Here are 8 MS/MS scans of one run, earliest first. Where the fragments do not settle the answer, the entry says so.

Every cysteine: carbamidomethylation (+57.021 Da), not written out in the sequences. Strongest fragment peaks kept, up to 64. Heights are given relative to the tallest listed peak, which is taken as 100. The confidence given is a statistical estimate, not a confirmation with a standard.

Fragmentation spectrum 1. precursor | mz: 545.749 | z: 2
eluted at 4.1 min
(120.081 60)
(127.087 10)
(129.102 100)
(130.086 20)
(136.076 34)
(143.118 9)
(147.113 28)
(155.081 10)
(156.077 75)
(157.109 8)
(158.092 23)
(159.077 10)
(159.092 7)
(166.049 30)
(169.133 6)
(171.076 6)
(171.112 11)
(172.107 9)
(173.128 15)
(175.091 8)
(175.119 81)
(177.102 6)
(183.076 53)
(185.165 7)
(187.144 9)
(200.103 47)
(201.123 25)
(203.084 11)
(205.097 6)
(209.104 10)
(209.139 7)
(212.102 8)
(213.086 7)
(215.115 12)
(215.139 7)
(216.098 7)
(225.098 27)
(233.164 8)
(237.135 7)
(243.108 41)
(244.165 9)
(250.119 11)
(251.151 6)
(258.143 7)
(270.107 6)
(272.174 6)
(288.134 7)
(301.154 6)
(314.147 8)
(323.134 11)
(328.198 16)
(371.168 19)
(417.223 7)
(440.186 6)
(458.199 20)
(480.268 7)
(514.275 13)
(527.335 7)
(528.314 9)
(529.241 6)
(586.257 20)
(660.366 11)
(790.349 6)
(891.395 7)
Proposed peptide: AQTGFGASGASH, very high
PTMs: none | Calculated mass: 1089.4839 Da
Labelled peaks: y(1) (156.077); Imm-F (120.081); b(2)-NH3 (183.076); b(2) (200.103); y(2) (243.108); y(2)-H2O (225.098); y(7) (586.257); y(5) (458.199); y(4) (371.168); a(2) (172.107); y(3) (314.147); y(10) (891.395); int(GAS) (216.098); b(3) (301.154); y(9) (790.349); y(6) (529.241); y(5)-H2O (440.186)

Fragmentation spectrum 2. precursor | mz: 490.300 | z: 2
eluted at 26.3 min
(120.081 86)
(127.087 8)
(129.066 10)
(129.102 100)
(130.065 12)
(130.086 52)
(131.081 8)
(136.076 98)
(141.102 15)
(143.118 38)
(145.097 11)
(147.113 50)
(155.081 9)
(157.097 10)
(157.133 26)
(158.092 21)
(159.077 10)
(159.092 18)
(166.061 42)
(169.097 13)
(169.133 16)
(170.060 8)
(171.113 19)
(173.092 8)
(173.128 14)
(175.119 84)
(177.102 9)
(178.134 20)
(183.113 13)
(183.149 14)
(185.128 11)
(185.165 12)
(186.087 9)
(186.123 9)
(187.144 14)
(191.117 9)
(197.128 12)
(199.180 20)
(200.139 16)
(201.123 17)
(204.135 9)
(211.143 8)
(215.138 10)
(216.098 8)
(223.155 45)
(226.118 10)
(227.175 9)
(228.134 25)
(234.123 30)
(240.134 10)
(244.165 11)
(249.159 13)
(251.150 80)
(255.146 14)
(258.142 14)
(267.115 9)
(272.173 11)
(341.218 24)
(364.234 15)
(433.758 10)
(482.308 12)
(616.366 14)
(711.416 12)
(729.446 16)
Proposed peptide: IHIINLEK, moderate
Labelled peaks: y(1)-H2O (129.102); b(2) (251.150); y(1)-NH3 (130.086); y(1) (147.113); a(2) (223.155); int(IIN) (341.218); y(6) (729.446); b(3) (364.234); y(2)-H2O (258.142); y(5) (616.366); y(7)++ (433.758)

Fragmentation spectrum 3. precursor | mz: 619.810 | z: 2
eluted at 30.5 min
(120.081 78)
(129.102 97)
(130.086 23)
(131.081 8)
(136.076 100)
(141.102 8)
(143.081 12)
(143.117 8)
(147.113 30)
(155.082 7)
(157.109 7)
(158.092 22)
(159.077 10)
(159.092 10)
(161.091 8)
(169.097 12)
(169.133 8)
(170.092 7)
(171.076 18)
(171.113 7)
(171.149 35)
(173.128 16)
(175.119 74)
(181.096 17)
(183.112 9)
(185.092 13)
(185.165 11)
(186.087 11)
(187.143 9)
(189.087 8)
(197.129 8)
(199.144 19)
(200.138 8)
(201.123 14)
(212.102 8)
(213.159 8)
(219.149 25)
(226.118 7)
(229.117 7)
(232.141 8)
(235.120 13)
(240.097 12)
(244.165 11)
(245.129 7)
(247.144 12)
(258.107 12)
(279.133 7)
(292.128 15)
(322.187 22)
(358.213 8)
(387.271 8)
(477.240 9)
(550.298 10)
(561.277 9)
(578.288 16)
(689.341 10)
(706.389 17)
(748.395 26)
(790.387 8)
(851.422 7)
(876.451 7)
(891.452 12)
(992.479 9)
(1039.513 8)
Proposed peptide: VFTTTAGPGTMR, moderate
Labelled peaks: Imm-F (120.081); y(1) (175.119); a(2) (219.149); y(1)-NH3 (158.092); b(2) (247.144); y(7) (689.341); y(10) (992.479); y(5) (561.277); y(8) (790.387); int(GPG) (212.102); y(1)-H2O (157.109); int(AGP) (226.118)

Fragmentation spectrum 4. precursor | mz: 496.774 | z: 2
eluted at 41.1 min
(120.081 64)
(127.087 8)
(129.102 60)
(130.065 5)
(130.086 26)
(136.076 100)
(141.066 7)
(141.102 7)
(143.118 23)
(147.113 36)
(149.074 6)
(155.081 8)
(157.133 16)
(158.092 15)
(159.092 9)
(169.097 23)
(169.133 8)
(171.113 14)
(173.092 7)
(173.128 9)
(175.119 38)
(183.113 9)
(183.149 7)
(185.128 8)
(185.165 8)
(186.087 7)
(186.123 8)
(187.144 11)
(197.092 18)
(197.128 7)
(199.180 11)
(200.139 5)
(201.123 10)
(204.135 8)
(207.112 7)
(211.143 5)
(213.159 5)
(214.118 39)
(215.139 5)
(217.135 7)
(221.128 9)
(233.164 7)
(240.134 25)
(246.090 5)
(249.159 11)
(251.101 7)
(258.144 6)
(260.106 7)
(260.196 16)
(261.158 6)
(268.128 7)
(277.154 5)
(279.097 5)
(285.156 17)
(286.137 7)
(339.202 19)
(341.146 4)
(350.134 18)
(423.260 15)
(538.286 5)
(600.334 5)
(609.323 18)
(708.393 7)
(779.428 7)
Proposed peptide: VNAVADYLK, very high
PTMs: none | Calculated mass: 991.5338 Da
Labelled peaks: Imm-Y (136.076); y(1)-H2O (129.102); b(2) (214.118); y(1) (147.113); y(1)-NH3 (130.086); int(ADY) (350.134); b(2)-NH3 (197.092); y(5) (609.323); b(3) (285.156); y(2) (260.196); y(3) (423.260); a(2) (186.123); y(7) (779.428); int(VAD) (286.137); y(6) (708.393); b(3)-NH3 (268.128); y(4) (538.286)

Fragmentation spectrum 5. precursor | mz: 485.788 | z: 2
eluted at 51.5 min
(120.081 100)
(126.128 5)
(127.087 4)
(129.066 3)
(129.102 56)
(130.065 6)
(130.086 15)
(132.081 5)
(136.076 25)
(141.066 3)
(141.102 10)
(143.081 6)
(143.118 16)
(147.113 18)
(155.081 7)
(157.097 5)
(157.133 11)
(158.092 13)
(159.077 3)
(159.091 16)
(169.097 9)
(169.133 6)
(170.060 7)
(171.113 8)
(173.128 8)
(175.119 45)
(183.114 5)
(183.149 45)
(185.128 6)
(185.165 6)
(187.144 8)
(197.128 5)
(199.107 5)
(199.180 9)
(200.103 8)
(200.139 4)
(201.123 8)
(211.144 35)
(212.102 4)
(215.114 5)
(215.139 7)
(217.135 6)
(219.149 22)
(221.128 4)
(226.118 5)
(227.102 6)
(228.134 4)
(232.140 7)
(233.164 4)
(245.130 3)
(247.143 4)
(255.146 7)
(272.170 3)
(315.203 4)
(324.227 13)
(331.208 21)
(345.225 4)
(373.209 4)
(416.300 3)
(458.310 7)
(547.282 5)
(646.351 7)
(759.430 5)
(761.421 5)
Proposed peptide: NLVGEILGR, low or GVENILIGR, very low
The evidence is split between these peptides.
Labelled peaks for the leading candidate: y(1) (175.119); y(1)-NH3 (158.092); y(4) (458.310); y(2) (232.140); y(2)-NH3 (215.114); b(2) (228.134); y(3) (345.225); a(2) (200.139)

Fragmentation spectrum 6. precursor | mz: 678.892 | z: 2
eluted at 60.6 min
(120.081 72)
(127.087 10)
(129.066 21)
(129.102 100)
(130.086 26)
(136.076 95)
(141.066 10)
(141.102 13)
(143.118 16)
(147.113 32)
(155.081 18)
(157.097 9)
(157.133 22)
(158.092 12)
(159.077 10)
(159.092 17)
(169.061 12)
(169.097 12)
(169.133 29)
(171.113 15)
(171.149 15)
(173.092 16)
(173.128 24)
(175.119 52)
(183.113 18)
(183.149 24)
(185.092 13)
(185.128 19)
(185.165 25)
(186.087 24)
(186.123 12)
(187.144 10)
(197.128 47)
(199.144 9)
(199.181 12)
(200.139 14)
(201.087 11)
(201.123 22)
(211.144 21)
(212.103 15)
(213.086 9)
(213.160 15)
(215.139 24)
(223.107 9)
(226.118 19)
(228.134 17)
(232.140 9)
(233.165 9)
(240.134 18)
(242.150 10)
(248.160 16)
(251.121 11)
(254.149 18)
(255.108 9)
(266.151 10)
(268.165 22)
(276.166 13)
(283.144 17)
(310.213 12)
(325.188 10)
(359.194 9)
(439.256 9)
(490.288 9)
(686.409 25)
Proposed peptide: GAGSLTALPVIETK, moderate
Labelled peaks: y(1)-H2O (129.102); y(1) (147.113); y(1)-NH3 (130.086); y(6) (686.409); b(3) (186.087); b(2) (129.066); y(2) (248.160); a(3) (158.092); y(3)-H2O (359.194); y(4) (490.288); b(4)-H2O (255.108)

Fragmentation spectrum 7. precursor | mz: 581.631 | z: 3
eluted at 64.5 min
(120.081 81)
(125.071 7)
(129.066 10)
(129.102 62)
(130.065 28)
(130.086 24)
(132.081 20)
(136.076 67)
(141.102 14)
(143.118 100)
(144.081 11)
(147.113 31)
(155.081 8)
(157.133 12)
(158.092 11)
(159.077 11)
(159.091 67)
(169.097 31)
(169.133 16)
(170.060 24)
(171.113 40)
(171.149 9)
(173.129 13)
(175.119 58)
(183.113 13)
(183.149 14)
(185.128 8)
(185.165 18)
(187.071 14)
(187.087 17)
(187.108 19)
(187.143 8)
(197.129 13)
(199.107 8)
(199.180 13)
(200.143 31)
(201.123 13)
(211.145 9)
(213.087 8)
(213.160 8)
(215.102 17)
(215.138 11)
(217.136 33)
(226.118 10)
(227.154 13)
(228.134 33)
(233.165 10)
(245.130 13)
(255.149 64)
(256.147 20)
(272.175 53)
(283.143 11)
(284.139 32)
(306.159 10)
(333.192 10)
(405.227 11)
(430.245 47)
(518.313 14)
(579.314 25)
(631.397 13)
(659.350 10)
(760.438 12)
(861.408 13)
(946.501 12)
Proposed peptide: GLGLGADGYMTKPFSTK, low
Labelled peaks: a(2) (143.118); Imm-F (120.081); Imm-Y (136.076); y(1)-H2O (129.102); b(2) (171.113); b(3) (228.134); a(3) (200.143); y(1) (147.113); y(5) (579.314); y(1)-NH3 (130.086)

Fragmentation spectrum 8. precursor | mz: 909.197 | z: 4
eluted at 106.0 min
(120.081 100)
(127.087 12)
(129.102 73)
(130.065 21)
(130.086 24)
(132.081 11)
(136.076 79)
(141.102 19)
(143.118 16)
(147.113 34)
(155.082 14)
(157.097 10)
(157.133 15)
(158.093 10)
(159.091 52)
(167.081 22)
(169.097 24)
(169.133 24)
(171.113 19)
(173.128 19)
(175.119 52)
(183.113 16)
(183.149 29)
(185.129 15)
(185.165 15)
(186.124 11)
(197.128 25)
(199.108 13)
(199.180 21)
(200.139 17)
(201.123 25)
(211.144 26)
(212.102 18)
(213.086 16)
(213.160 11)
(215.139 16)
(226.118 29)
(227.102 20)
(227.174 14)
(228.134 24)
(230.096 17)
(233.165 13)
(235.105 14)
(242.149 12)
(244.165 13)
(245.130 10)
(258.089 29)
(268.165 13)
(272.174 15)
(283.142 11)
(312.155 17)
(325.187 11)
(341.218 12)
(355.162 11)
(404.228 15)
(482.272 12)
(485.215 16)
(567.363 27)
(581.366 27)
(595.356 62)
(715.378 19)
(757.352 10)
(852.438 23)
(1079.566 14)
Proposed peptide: REPVIPCINPPAAGFTDVKDTDYFNTPVDWAK, low
Labelled peaks: Imm-F (120.081); Imm-Y (136.076); y(1)-H2O (129.102); b(5) (595.356); Imm-W (159.091); y(1) (147.113); a(5) (567.363); y(2)-NH3 (201.123); y(1)-NH3 (130.086); b(7) (852.438); y(6) (715.378); int(PVD) (312.155); y(2)-H2O (200.139); int(PCIN) (485.215); y(3) (404.228); b(9) (1079.566); b(4) (482.272); int(INP) (325.187)

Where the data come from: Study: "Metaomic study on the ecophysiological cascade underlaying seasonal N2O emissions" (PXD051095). Conditions of this sample: organism: wastewater treatment plant microbial community; extract: total protein, tryptic peptides. The digesting enzyme was trypsin. The instrument was Q Exactive Plus, and the fragmentation method was HCD.